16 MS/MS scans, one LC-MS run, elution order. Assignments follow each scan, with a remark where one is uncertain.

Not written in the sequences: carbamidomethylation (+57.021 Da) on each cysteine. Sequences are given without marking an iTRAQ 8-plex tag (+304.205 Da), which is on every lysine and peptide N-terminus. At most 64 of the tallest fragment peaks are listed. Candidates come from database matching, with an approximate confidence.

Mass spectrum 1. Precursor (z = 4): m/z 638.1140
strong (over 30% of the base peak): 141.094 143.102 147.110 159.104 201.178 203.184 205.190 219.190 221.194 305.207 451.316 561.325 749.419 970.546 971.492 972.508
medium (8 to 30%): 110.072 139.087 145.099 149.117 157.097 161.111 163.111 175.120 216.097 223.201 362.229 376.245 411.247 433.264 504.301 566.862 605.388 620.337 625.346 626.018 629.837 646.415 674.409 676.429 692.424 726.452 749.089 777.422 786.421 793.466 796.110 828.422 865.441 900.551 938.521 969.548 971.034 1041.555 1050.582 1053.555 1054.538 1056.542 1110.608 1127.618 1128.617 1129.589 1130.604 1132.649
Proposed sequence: GAAGLP(ox)GPKGDRGDAGPK
Posterior probability: 35%
Not ruled out: something unlisted 65%
Fragment matches:
b1: 362.23
b2: 433.26
y1: 451.32
b3: 504.30
b4: 561.33
y3: 605.39
b14+++: 625.35
y13+++: 626.02
a5: 646.42
b5: 674.41
y4: 676.43
y13++: 938.52
b17-NH3++: 1041.56
y16-NH3++: 1050.58

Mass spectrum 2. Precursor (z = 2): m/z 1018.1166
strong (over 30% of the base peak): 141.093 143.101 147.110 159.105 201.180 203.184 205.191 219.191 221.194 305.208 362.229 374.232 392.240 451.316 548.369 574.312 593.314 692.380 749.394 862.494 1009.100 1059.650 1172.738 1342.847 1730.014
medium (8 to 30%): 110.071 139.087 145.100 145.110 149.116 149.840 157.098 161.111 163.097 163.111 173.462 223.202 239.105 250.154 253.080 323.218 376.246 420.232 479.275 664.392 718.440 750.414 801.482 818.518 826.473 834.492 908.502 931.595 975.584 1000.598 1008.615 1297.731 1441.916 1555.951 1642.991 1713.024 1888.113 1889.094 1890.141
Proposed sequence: SSNVGLIQLNRPK at M+1
Posterior probability: 99%
Calculated mass: 2033.2207 Da
Matched intensity: 37%
Backbone bonds with an ion: 10 of 12
Order taken from the database: G5-L6, N10-R11
Fragment matches:
b1: 392.24
y1: 451.32
b2: 479.28
y2: 548.37
b3: 593.31
a4: 664.39
b4: 692.38
y4-NH3: 801.48
y4: 818.52
a6: 834.49
b6: 862.49
y5: 931.60
b7: 975.58
precursor-H2O++: 1008.62
precursor-NH3++: 1009.10
y6: 1059.65
y7: 1172.74
y9: 1342.85
y10: 1441.92
y11: 1555.95
y12: 1642.99

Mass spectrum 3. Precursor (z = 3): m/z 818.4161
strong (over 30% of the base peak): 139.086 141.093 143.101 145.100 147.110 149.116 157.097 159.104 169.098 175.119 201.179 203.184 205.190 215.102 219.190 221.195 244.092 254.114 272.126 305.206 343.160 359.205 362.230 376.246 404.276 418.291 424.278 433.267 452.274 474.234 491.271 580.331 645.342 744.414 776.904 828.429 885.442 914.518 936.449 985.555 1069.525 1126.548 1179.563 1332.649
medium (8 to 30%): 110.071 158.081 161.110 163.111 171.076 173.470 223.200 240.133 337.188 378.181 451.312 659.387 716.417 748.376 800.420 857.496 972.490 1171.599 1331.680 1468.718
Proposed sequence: GEPGVLGAP(ox)GTAGPSGPSGLP(ox)GER
Posterior probability: 70%
Not ruled out: something unlisted 30%
Fragment matches:
y1: 175.12
P(ox)GT-H2O internal: 254.11
P(ox)GT internal: 272.13
AP(ox)GT internal: 343.16
b1: 362.23
y4: 474.23
b2: 491.27
b4: 645.34
b5: 744.41
y8: 828.43
b6: 857.50
y9: 885.44
b7: 914.52
y10: 972.49
b8: 985.56
y11: 1069.53
y12: 1126.55
y13-H2O: 1179.56
y16: 1468.72

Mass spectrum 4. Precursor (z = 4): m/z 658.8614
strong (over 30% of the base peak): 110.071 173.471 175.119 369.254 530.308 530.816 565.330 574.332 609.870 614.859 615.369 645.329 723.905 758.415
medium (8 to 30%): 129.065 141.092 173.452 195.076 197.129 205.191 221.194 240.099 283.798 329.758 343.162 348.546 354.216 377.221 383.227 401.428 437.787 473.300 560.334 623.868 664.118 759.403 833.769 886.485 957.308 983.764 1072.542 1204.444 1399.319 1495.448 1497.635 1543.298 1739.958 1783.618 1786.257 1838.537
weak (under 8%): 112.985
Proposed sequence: KHADSVAELGEQIDNLQR at M+1
Posterior probability: 99%
Calculated mass: 2630.4238 Da
Matched intensity: 59%
Backbone bonds with an ion: 13 of 17
Order taken from the database: A7-E8, G10-E11, N15-Q17
Fragment matches:
immonium H: 110.07
y1: 175.12
IDN internal: 343.16
b4+++: 354.22
b1++: 369.25
b5+++: 383.23
b2++: 437.79
b3++: 473.30
y4: 530.31
b4++: 530.82
b5-H2O++: 565.33
b5++: 574.33
b6-H2O++: 614.86
b6-NH3++: 615.37
b6++: 623.87
y5: 645.33
b8++: 723.91
y6: 758.42
y7: 886.49
y9: 1072.54

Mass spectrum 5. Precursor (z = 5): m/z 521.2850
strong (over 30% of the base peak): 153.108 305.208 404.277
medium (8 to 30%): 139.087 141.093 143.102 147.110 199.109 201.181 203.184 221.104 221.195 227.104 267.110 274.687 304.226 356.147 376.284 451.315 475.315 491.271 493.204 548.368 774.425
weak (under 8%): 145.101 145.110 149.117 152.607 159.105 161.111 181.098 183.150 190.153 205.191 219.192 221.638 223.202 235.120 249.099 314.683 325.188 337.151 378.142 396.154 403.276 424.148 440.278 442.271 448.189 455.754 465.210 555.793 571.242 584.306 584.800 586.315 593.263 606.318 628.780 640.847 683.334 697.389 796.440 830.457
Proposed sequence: none found

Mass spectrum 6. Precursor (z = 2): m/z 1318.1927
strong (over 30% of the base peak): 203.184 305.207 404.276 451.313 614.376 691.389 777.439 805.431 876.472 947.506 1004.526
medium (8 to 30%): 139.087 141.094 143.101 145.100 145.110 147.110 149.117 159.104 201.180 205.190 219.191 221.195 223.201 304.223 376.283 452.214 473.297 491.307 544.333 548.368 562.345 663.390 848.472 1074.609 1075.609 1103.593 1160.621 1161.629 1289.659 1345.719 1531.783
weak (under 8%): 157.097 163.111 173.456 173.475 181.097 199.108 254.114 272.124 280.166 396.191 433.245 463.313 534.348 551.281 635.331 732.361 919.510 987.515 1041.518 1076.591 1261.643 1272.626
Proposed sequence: VSAENAAGVGEPSSPTVYYK at M+1
Posterior probability: 99%
Calculated mass: 2633.3798 Da
Matched intensity: 69%
Backbone bonds with an ion: 16 of 19
Order taken from the database: P12-S13, P15-V17
Fragment matches:
GV internal: 157.10
PT-H2O internal: 181.10
PT internal: 199.11
PSS-H2O internal: 254.11
PSS internal: 272.12
a1: 376.28
b1: 404.28
y1: 451.31
a2: 463.31
b2-H2O: 473.30
b2: 491.31
a3: 534.35
b3-H2O: 544.33
b3: 562.35
y2: 614.38
a4: 663.39
b4: 691.39
y3: 777.44
b5: 805.43
a6: 848.47
b6: 876.47
a7: 919.51
b7: 947.51
b8-NH3: 987.52
b8: 1004.53
y6: 1074.61
y6 M+1: 1075.61
b9: 1103.59
b10: 1160.62
y7: 1161.63
b11-NH3: 1272.63
b11: 1289.66
y9: 1345.72
y11: 1531.78

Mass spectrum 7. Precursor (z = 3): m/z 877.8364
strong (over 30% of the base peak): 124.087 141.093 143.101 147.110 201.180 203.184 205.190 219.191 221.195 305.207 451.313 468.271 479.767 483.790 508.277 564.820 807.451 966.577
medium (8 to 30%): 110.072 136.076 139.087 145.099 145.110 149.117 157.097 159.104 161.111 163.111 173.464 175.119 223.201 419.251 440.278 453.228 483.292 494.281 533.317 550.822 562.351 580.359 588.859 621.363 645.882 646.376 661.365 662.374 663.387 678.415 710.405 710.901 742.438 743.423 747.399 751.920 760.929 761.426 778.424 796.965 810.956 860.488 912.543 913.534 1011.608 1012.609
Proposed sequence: NKDPLN(deam)ETVVGLYQK
Posterior probability: 55%
Not ruled out: NKDPLNETVVGLYQ(deam)K 30%; something unlisted 15%
Fragment matches for the first candidate:
immonium Y: 136.08
b1: 419.25
y1: 451.31
b3++: 483.79
y2-NH3: 562.35
b5-NH3++: 580.36
b5++: 588.86
b6++: 646.38
y9-NH3++: 662.37
b7++: 710.90
y3: 742.44
b8++: 761.43
b9++: 810.96
b10++: 860.49
y5: 912.54
b3: 966.58
y6: 1011.61

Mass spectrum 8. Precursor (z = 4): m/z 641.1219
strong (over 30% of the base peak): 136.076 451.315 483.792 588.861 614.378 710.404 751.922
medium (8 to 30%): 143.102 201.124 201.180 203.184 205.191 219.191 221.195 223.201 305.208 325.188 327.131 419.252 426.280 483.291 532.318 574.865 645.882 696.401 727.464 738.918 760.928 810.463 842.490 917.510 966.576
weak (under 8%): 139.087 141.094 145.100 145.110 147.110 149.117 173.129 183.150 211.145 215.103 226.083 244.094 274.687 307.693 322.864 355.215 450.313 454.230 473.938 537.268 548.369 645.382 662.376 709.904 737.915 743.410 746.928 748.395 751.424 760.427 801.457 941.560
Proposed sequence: NKDPLNETVVDLYK at M+1
Posterior probability: 99%
Calculated mass: 2559.4676 Da
Matched intensity: 67%
Backbone bonds with an ion: 13 of 13
Order taken from the database: none
Fragment matches:
immonium Y: 136.08
TV-CO internal: 173.13
PL-CO internal: 183.15
TV internal: 201.12
PL internal: 211.15
VD internal: 215.10
NE-H2O internal: 226.08
NE internal: 244.09
y2++: 307.69
PLN internal: 325.19
b1: 419.25
b2++: 426.28
y1: 451.32
PLNE internal: 454.23
b3++: 483.79
b4++: 532.32
b5++: 588.86
y2: 614.38
KDP internal: 645.38
b6++: 645.88
b7++: 710.40
y3: 727.46
b8-H2O++: 751.92
b8++: 760.93
b9-H2O++: 801.46
b9++: 810.46
y4: 842.49
b11++: 917.51
y5: 941.56
b3: 966.58

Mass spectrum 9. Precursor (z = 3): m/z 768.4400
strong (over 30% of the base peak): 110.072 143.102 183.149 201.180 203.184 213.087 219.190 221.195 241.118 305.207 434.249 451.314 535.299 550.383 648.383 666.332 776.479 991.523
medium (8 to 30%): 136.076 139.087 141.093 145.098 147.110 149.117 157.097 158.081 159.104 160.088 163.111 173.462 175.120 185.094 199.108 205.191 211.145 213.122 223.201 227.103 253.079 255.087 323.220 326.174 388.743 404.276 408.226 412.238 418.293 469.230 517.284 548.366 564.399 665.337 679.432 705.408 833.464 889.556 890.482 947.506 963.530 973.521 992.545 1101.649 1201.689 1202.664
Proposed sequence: ETIGQGTPIPDLPEVK at M+1
Posterior probability: 99%
Calculated mass: 2301.3041 Da
Matched intensity: 34%
Backbone bonds with an ion: 13 of 15
Order taken from the database: P8-I9, P10-D11
Fragment matches:
y4++: 388.74
b1: 434.25
y1: 451.31
b2-H2O: 517.28
b2: 535.30
y2: 550.38
b3: 648.38
y3: 679.43
b4: 705.41
y4: 776.48
b5: 833.46
y5: 889.56
b6: 890.48
a7: 963.53
b7-H2O: 973.52
b7: 991.52
y7: 1101.65
b9: 1201.69

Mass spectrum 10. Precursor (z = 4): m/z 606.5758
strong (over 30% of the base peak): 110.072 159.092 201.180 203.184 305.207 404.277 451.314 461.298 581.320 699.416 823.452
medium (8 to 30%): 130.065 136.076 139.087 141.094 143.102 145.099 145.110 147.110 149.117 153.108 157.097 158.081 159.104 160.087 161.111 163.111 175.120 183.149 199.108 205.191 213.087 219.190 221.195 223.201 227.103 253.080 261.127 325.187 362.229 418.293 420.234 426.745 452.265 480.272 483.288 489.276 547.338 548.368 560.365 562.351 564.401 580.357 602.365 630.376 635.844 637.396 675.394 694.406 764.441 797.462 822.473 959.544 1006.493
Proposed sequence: FEIELSEPDVHGQWK at M+1
Posterior probability: 99%
Calculated mass: 2421.2790 Da
Matched intensity: 28%
Backbone bonds with an ion: 8 of 14
Order taken from the database: F1-E2, L5-E7, P8-V10, G12-Q13
Fragment matches:
immonium H: 110.07
immonium W: 159.09
y1: 451.31
y5++: 480.27
b2: 581.32
y8++: 635.84
y2: 637.40
b3: 694.41
y4: 822.47
b4: 823.45
y5: 959.54

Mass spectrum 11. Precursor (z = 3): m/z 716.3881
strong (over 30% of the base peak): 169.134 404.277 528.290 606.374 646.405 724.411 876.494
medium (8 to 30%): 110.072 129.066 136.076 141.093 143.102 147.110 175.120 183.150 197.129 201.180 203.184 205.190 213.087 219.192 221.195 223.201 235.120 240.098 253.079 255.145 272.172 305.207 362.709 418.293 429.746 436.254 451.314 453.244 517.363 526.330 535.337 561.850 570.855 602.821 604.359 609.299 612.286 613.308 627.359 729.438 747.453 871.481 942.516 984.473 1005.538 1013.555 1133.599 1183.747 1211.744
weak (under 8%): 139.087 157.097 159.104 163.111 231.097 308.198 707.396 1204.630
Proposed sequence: VLETEEQAAFPVGGAAPR at M+1
Posterior probability: 99%
Calculated mass: 2145.1373 Da
Matched intensity: 51%
Backbone bonds with an ion: 14 of 17
Order taken from the database: G13-A16
Fragment matches:
GA internal: 129.07
VG internal: 157.10
PV-CO internal: 169.13
y1: 175.12
PV internal: 197.13
ET-H2O internal: 213.09
ET internal: 231.10
y2-NH3: 255.15
y2: 272.17
y8++: 362.71
b1: 404.28
PVGGAA internal: 453.24
b2: 517.36
y6: 528.29
y7: 627.36
b3: 646.41
y8: 724.41
b4-H2O: 729.44
b4: 747.45
y9: 871.48
b5: 876.49
y10: 942.52
b6: 1005.54
y11: 1013.56
b7: 1133.60
b8: 1204.63

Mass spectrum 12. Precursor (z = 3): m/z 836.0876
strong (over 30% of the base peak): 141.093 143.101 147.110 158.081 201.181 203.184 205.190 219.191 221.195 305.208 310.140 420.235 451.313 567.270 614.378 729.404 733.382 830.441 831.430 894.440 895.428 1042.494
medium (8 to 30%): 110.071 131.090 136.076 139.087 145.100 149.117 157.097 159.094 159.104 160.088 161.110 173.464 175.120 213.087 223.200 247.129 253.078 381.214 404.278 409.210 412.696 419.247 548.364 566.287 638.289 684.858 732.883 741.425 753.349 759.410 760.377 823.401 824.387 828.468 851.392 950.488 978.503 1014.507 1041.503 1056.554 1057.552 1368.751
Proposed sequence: N(deam)M(ox)WAAFPPDVGGNVDYK
Posterior probability: 99%
Calculated mass: 2505.2460 Da
Matched intensity: 40%
Backbone bonds with an ion: 11 of 16
Order taken from the database: P7-V10, G11-N13
Fragment matches:
immonium Y: 136.08
immonium W: 159.09
PPD internal: 310.14
b1: 420.24
y1: 451.31
b2: 567.27
y2: 614.38
y3: 729.40
y11++: 732.88
y11++ M+1: 733.38
b3: 753.35
b4: 824.39
y4: 828.47
b5-CH4SO: 831.43
b5: 895.43
b6: 1042.49
y7: 1056.55
y7 M+1: 1057.55

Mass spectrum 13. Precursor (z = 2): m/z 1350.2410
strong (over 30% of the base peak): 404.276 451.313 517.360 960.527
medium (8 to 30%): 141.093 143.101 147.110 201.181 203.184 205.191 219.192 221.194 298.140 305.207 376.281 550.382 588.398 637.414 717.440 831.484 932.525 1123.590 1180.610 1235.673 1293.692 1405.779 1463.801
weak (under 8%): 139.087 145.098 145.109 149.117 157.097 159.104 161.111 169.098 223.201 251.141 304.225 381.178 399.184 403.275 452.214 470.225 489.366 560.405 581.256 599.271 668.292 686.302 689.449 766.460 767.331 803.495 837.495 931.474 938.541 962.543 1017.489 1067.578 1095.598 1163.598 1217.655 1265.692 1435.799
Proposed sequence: VLAENEYGIGLPAETAESVK at M+1
Posterior probability: 99%
Calculated mass: 2697.4686 Da
Matched intensity: 70%
Backbone bonds with an ion: 17 of 19
Order taken from the database: G10-L11, P12-A13
Fragment matches:
PA internal: 169.10
PAE internal: 298.14
a1: 376.28
PAET internal: 399.18
b1: 404.28
y1: 451.31
PAETA internal: 470.23
a2: 489.37
b2: 517.36
y2: 550.38
a3: 560.41
b3: 588.40
y3: 637.41
a4: 689.45
b4: 717.44
y4: 766.46
b5: 831.48
y5: 837.50
a6: 932.53
y6: 938.54
b6: 960.53
y7: 1067.58
a7: 1095.60
b7: 1123.59
b8: 1180.61
y9-H2O: 1217.66
y9: 1235.67
a9: 1265.69
b9: 1293.69
y11: 1405.78
a11: 1435.80
b11: 1463.80

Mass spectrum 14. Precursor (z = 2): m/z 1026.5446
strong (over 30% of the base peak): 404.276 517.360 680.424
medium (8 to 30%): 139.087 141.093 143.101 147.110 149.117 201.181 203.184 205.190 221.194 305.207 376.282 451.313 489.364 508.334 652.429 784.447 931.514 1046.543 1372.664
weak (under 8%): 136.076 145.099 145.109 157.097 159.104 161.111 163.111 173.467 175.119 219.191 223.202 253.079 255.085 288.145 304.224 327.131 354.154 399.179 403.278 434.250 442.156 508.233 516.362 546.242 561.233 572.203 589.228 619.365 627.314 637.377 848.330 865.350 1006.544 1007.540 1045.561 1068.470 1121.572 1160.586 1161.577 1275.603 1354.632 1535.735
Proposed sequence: VLYPNDN(deam)FFEGK
Posterior probability: 90%
Not ruled out: VLYPN(deam)DNFFEGK 10%
Calculated mass: 2051.0825 Da
Matched intensity: 59%
Backbone bonds with an ion: 11 of 11
Order taken from the database: none
Fragment matches for the first candidate:
immonium Y: 136.08
a1: 376.28
b1: 404.28
PNDN(deam) internal: 442.16
y1: 451.31
a2: 489.36
y2: 508.33
b2: 517.36
y3-H2O: 619.37
y3: 637.38
a3: 652.43
b3: 680.42
y4: 784.45
y5: 931.51
b6: 1006.54
b6 M+1: 1007.54
y6: 1046.54
b7: 1121.57
y7: 1161.58
y8: 1275.60
y9-H2O: 1354.63
y9: 1372.66
y10: 1535.74

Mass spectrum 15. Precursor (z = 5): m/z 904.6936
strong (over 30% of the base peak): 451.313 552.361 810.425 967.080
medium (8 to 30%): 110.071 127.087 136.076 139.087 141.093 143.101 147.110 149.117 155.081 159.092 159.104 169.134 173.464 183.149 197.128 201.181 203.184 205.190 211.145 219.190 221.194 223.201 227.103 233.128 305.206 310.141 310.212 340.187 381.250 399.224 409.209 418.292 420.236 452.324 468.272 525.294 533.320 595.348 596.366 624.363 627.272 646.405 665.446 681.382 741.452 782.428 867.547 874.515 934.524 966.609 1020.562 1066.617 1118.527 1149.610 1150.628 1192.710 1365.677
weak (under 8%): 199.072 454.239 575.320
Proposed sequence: YGVGEPLESEPVLAVDPYGPPDPPKNPEVTTITK at M+1
Posterior probability: 90%
Calculated mass: 4517.4349 Da
Matched intensity: 50%
Backbone bonds with an ion: 15 of 33
Order taken from the database: P6-L7, S9-E10, P11-D22, P23-N26, P27-E28
Fragment matches:
immonium Y: 136.08
PPD internal: 310.14
PVL internal: 310.21
EPL internal: 340.19
PVLA internal: 381.25
LAVD internal: 399.22
y1: 451.31
b1: 468.27
b2: 525.29
y2: 552.36
a3: 596.37
b3: 624.36
PYGPPD internal: 627.27
y3: 665.45
b4: 681.38
PPKN internal: 741.45
a5: 782.43
b5: 810.43
y5: 867.55
y6: 966.61
y12++: 967.08
b7: 1020.56
b8: 1149.61
y8: 1192.71
b10: 1365.68

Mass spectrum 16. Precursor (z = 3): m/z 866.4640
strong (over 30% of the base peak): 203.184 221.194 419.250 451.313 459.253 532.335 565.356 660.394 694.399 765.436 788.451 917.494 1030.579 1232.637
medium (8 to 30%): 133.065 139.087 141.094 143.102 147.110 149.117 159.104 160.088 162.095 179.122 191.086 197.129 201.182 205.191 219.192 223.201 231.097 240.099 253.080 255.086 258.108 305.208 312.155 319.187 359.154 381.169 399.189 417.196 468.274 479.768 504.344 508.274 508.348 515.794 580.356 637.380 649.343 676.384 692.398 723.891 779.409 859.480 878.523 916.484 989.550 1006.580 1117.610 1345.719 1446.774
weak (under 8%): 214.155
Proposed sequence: EASGPINFTVFLTMFGEK at M+1
Posterior probability: 30%
Not ruled out: EASGPIN(deam)FTVFLTMFGEK 15%; something unlisted 55%
Fragment matches for the first candidate:
y1: 451.31
y2: 580.36
y3: 637.38
b4: 649.34
b6: 859.48
y13-NH3++: 917.49

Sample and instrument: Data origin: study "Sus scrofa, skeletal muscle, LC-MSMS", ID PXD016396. Sample from Sus scrofa domesticus. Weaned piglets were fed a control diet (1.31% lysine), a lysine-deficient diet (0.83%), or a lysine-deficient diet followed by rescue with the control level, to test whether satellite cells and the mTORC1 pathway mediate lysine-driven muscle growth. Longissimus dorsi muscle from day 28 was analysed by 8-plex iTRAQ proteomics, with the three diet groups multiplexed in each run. Muscle lysed in SDS/urea buffer with PMSF, reduced with TCEP, alkylated with iodoacetamide, trypsin digested, iTRAQ 8-plex labelled, pooled and fractionated; nano-LC-MS/MS on an Orbitrap instrument. Experimental condition: run type: fraction series; strain: Duroc x Landrace x Large White crossbred; material: longissimus dorsi skeletal muscle; multiplexed diets: control (1.31% lysine), lysine deficiency (0.83% lysine), lysine rescue, pooled reference; fraction: 12. Peptides were produced with trypsin as the protease. Spectra from Orbitrap Fusion, fragmentation method HCD.